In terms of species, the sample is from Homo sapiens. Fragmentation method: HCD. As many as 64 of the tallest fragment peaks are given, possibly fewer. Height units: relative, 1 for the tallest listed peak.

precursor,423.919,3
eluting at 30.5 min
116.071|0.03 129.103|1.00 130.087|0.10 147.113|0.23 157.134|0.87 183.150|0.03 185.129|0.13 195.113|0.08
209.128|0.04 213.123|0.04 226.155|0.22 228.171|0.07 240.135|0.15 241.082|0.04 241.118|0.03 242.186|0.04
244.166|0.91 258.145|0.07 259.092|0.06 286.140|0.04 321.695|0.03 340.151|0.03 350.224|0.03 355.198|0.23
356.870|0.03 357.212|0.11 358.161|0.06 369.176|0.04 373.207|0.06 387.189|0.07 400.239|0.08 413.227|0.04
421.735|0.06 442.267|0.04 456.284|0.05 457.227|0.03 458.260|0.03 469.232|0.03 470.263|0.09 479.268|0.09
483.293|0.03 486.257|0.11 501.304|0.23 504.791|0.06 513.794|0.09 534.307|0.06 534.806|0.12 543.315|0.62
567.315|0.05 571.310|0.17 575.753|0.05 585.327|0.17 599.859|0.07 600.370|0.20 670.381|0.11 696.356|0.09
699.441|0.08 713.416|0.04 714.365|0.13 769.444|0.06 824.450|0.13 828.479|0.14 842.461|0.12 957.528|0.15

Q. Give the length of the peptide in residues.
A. 11 residues long.

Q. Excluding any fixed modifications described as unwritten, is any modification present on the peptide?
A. No modifications to list.

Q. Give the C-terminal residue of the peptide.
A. K, that is, lysine.

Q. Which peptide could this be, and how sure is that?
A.
#1 AIKEEVVKEPK, secure

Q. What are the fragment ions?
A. 147.113 y1, 244.166 y2, 373.207 y3, 501.304 y4, 600.370 y5, 699.441 y6, 350.224 y6 2+, 828.479 y7, 957.528 y8, 479.268 y8 2+, 543.315 y9 2+, 599.859 y10 2+, 400.239 y10 3+, 185.129 b2, 442.267 b4, 571.310 b5, 670.381 b6, 769.444 b7, 513.794 b9 2+, 129.103 y1-H2O, 130.087 y1-NH3, 226.155 y2-H2O, 355.198 y3-H2O, 483.293 y4-H2O, 470.263 y8-H2O 2+, 534.307 y9-H2O 2+, 534.806 y9-NH3 2+, 213.123 b4-NH3 2+, 504.791 b9-H2O 2+, 157.134 a2, 228.171 internal-VK, 240.135 internal-KE-H2O, 241.082 internal-EE-H2O, 242.186 internal-IK, 258.145 internal-KE, 259.092 internal-EE, 340.151 internal-EEV-H2O, 357.212 internal-VKE, 358.161 internal-EEV, 369.176 internal-KEE-H2O, 387.189 internal-KEE, 456.284 internal-EVVK, 457.227 internal-EEVV, 486.257 internal-KEEV